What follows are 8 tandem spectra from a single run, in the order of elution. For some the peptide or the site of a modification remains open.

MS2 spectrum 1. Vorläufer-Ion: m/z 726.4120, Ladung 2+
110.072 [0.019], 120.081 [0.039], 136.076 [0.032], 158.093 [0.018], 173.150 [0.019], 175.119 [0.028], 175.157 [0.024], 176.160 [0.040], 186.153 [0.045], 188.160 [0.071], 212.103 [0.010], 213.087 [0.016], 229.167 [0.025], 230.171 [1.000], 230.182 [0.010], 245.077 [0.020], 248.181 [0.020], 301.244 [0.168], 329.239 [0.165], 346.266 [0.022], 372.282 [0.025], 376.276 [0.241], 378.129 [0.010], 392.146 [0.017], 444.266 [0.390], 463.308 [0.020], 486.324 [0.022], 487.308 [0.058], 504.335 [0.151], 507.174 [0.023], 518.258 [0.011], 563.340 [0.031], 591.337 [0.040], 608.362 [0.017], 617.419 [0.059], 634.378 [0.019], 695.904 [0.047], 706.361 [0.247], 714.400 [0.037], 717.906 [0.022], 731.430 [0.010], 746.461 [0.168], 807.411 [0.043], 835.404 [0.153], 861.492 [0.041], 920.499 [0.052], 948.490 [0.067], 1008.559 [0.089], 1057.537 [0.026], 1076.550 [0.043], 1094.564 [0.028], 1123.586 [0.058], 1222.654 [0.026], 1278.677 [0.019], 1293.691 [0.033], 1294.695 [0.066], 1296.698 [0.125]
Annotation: no ion series assigned
Proposed sequence: not identified

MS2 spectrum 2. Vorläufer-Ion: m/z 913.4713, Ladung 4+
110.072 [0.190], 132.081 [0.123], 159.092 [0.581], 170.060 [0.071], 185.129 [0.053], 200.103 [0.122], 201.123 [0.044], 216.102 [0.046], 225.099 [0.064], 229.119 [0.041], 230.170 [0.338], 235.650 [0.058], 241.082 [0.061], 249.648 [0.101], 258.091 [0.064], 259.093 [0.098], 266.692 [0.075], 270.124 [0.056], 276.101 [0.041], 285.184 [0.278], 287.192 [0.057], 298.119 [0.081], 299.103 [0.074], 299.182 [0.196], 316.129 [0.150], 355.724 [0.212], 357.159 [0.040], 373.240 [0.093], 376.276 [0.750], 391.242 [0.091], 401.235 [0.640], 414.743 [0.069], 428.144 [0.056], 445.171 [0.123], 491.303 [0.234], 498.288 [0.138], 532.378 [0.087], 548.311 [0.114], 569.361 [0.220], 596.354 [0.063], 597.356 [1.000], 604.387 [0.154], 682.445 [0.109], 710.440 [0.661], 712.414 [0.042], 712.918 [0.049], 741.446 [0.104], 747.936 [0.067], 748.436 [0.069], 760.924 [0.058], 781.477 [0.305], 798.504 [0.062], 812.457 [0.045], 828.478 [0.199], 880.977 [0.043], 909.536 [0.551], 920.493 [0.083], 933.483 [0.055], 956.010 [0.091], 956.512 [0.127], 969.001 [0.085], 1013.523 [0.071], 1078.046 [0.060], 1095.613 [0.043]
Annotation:
597.356,b4
376.276,y1
710.440,b5
401.235,b2
159.092,immonium W
909.536,b7
230.170,intact tag
781.477,b6
491.303,y2
569.361,a4
828.478,y5
110.072,immonium H
604.387,y3
316.129,int WE
498.288,b3
445.171,int WEE
200.103,int AQ
682.445,a5
741.446,y4
259.093,int EE
373.240,a2
298.119,int WE-18
414.743,y5^2
225.099,int SH
241.082,int EE-18
287.192,b1
185.129,int IA
201.123,int EV-28
1095.613,b8
229.119,int EV
Proposed sequence: (+229.16)-GNPVIAQWEEVEDASEEAPLRDRSHIDK(+229.16) picked at isotope +2 - probable, 90%
Mods: a TMT 6/10/11-plex tag on the N-terminus and a TMT 6/10/11-plex tag on K28; Formula: C152[13C]8H252N42[15N]2O53

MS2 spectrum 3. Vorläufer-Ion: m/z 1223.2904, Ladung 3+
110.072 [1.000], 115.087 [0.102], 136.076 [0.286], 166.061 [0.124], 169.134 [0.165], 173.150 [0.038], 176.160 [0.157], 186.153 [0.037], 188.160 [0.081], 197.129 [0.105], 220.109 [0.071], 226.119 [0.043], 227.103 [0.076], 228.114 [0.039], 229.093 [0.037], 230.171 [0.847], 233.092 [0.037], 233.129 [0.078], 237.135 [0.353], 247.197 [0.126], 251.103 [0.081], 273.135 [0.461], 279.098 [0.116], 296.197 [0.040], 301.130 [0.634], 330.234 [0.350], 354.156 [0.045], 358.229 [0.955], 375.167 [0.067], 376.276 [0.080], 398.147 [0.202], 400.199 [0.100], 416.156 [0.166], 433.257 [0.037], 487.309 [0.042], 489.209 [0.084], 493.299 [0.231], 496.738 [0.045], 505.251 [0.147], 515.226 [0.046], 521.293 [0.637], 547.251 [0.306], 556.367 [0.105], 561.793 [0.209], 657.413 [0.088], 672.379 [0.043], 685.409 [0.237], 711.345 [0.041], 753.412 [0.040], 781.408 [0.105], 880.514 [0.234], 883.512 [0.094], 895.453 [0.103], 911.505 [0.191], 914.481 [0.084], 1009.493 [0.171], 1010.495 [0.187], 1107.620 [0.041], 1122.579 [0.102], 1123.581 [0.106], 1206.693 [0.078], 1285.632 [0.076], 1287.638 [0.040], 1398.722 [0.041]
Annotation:
110.072,immonium H
358.229,b1
230.171,intact tag
521.293,b2
330.234,a1
547.251,y4
136.076,immonium Y
685.409,int PTK(+229.16)E
493.299,a2
911.505,int PTK(+229.16)EPE
1010.495,b6 M+1
1009.493,b6
416.156,int HYD
1123.581,b7 M+1
781.408,b4
556.367,int PTK(+229.16)
895.453,b5
1122.579,b7
400.199,int VHY
489.209,int PYNN
1285.632,b8
375.167,int PYN
515.226,int VHYD
711.345,int PVVHYD
1398.722,b9
753.412,a4
296.197,int PVV
433.257,int PVVH
Proposed sequence: (+229.16)-QYPYNNLYLERGGDPTK(+229.16)EPEPVVHYDI picked at isotope +3 - probable, 85%
Mods: a TMT 6/10/11-plex tag on the N-terminus and a TMT 6/10/11-plex tag on K17; Formula: C162[13C]8H252N38[15N]2O50

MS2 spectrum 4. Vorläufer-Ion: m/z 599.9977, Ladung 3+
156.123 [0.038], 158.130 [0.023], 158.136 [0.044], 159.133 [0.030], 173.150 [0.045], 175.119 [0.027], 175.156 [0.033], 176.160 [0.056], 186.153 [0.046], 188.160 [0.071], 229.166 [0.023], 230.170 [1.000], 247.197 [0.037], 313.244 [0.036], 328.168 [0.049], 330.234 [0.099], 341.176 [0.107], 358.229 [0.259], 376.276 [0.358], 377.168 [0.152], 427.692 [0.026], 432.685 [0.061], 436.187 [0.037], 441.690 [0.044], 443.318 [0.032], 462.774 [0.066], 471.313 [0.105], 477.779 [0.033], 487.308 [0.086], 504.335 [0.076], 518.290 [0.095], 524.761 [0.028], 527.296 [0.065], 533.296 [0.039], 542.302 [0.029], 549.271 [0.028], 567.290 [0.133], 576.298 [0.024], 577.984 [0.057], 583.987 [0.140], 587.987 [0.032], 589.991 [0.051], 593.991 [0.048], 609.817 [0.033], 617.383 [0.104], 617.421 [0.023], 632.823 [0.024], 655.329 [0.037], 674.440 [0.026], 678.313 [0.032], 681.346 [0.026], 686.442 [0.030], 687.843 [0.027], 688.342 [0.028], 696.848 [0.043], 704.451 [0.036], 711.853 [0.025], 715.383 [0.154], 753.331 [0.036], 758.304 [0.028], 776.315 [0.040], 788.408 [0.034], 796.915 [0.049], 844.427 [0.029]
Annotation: no ion series assigned
Proposed sequence: none found

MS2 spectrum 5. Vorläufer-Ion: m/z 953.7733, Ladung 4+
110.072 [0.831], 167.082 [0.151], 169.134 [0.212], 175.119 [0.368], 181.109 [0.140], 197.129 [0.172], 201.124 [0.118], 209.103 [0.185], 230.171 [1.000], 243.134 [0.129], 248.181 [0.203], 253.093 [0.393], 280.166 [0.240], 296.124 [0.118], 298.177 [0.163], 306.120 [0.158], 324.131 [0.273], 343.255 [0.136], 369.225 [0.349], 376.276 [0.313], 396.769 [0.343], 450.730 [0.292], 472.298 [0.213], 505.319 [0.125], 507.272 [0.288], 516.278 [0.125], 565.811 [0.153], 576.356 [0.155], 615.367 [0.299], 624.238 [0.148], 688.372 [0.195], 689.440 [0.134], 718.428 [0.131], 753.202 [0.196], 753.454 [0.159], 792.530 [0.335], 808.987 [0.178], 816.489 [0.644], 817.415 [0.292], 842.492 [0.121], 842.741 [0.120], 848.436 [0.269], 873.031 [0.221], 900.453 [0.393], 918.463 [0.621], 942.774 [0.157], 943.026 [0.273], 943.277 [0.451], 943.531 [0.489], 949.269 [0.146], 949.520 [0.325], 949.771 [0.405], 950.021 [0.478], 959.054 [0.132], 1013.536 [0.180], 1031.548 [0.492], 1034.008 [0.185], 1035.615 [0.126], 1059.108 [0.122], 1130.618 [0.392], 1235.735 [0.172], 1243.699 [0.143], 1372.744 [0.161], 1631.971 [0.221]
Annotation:
230.171,intact tag
110.072,immonium H
816.489,y12^2
918.463,b6
1031.548,b7
950.021,prec-17^4 M+3
949.771,prec-17^4 M+2
900.453,b6-18
253.093,int HD
1130.618,b8
175.119,y1
396.769,y4^2
792.530,y4
949.520,prec-17^4 M+1
817.415,b5
324.131,int AHD
848.436,b13^2
280.166,int PVT-18
1631.971,y12
873.031,y13^2
472.298,b2
169.134,int PV-28
688.372,b4
1034.008,b17^2
209.103,int AH
1013.536,b7-18
1235.735,y8
197.129,int PV
298.177,int PVT
1372.744,b10
949.269,prec-17^4
1243.699,b9
181.109,int AH-28
343.255,b1
959.054,y15^2
718.428,y10^2
243.134,int LE
1035.615,y6
201.124,int VT
Proposed sequence: (+229.16)-LESEETIVLEAHDAQGDIPVTVTVQDFLK(+229.16)R picked at isotope +1 - secure, 99%
Mods: a TMT 6/10/11-plex tag on the N-terminus and a TMT 6/10/11-plex tag on K29; Formula: C163[13C]8H278N40[15N]2O55

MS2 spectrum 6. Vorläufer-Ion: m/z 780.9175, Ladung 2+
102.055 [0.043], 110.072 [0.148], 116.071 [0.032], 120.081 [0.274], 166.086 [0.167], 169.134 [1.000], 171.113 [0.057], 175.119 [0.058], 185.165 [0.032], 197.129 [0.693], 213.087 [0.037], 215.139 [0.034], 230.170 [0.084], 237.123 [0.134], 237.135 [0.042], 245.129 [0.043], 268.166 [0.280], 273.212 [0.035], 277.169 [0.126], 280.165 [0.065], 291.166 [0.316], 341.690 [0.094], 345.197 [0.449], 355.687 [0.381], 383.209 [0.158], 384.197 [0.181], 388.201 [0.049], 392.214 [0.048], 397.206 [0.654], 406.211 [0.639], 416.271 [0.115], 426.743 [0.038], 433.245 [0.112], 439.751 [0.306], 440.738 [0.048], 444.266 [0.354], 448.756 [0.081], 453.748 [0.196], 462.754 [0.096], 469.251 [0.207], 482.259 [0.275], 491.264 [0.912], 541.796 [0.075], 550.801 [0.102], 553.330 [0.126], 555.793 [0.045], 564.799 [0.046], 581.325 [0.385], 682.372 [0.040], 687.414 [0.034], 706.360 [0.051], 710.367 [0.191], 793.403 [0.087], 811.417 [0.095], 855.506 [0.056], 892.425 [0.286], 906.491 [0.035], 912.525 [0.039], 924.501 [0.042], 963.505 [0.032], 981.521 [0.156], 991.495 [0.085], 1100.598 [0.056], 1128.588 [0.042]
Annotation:
169.134,int PV-28
491.264,b7^2
197.129,int PV
345.197,b1
581.325,b3
444.266,b2
268.166,int PVA
482.259,b7-18^2
120.081,immonium F
453.748,b6-18^2
710.367,b4
166.086,y1
981.521,b7
110.072,immonium H
237.123,y2
553.330,a3
416.271,a2
433.245,y4
462.754,b6^2
811.417,b5
793.403,b5-18
230.170,intact tag
171.113,int LG
1100.598,a8
564.799,b8^2
555.793,b8-18^2
102.055,immonium E
245.129,int FP
924.501,b6
1128.588,b8
237.135,int VH
682.372,a4
906.491,b6-18
215.139,int TL
963.505,b7-18
Proposed sequence: (+229.16)-DVHETLGFPVAF - secure, 99%
Mods: a TMT 6/10/11-plex tag on the N-terminus; Formula: C71[13C]4H110N15[15N]O20; Specificity: one end was not made by the enzyme

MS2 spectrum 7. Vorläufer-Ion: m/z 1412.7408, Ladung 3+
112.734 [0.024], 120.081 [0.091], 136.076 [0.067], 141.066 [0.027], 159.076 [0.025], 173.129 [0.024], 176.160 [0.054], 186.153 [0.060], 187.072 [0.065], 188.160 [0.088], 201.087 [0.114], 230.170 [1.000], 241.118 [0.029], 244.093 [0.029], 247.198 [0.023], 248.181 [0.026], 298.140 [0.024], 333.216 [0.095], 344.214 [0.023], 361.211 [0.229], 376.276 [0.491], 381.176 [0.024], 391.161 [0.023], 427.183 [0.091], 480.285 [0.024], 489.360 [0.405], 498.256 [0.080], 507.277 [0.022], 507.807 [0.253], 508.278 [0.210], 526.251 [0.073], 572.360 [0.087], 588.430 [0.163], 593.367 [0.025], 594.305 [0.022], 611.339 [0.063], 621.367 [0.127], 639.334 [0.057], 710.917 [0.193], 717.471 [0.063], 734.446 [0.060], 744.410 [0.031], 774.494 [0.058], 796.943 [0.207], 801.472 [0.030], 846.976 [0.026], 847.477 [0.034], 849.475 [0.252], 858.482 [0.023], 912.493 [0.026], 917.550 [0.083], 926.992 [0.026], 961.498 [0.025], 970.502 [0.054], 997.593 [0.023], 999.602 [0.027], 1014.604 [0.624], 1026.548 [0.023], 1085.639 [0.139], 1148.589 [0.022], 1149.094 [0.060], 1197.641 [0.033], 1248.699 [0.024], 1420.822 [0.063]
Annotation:
230.170,intact tag
1014.604,y7
376.276,y1
489.360,y2
507.807,y7^2
849.475,b5
361.211,b1
508.278,b2
796.943,b10^2
710.917,b8^2
588.430,y3
1085.639,y8
621.367,b3
201.087,int E(+14.02)G
333.216,a1
427.183,int PE(+14.02)GE
120.081,immonium F
572.360,int DK(+229.16)V
917.550,y6
526.251,int PE(+14.02)GEV
136.076,immonium Y
187.072,int GE
717.471,y4
1420.822,b8
734.446,b4
774.494,y5
639.334,int PE(+14.02)GEVL
241.118,int PE(+14.02)
244.093,int NE
141.066,int TG-18
593.367,a3
159.076,int TG
961.498,b13-17^2
480.285,a2
1248.699,y9
298.140,int PE(+14.02)G
1026.548,b14^2
391.161,int NEF
Proposed sequence: (+229.16)-MFIIDK(+229.16)VDGDVC(+57.02)SLNEFSITGSTYAPE(+14.02)GEVLK(+229.16) - probable, 90%
Mods: a TMT 6/10/11-plex tag on the N-terminus, a TMT 6/10/11-plex tag on K6, carbamidomethylation on C12, methylation on E27 and a TMT 6/10/11-plex tag on K32; Formula: C181[13C]12H306N39[15N]3O59S2

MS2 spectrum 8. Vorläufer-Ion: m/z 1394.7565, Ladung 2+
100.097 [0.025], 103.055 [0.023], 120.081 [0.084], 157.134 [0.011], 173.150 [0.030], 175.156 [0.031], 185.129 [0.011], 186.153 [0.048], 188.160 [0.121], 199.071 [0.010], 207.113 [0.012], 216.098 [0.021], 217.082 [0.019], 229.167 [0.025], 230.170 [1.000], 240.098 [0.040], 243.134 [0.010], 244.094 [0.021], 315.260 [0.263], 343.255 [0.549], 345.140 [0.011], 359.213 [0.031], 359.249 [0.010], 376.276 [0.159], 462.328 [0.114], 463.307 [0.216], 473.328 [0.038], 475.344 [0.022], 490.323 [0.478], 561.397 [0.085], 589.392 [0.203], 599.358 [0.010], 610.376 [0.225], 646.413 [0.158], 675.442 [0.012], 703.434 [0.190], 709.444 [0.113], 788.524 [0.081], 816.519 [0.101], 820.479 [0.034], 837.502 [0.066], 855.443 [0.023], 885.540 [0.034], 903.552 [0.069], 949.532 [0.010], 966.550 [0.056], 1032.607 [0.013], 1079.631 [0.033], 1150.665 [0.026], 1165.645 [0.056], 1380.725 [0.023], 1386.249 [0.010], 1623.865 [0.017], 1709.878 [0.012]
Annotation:
230.170,intact tag
343.255,b1
490.323,b2
315.260,a1
610.376,y3
463.307,y2
589.392,b3
703.434,b5
376.276,y1
646.413,b4
462.328,a2
709.444,y4
816.519,b6
561.397,a3
120.081,immonium F
788.524,a6
903.552,b7
837.502,y5
966.550,y6
1165.645,b9
885.540,b7-18
820.479,y5-17
1079.631,y7
1150.665,y8
1380.725,b11
244.094,int NE
216.098,int TN
217.082,int DT
1032.607,b8-18
675.442,a5
185.129,int AL
345.140,int TNE
157.134,int AL-28
243.134,int LE
199.071,int DT-18
359.249,y1-17
Proposed sequence: (+229.16)-LFVGGLSFDTNEQALEQVFSK(+229.16) picked at isotope +1 - probable, 95%
Mods: a TMT 6/10/11-plex tag on the N-terminus and a TMT 6/10/11-plex tag on K21; Formula: C122[13C]8H201N27[15N]2O38

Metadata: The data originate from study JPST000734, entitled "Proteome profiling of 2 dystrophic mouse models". Biological source: Mus musculus. For digestion, trypsin was used. Spectra were recorded on Q Exactive using HCD fragmentation.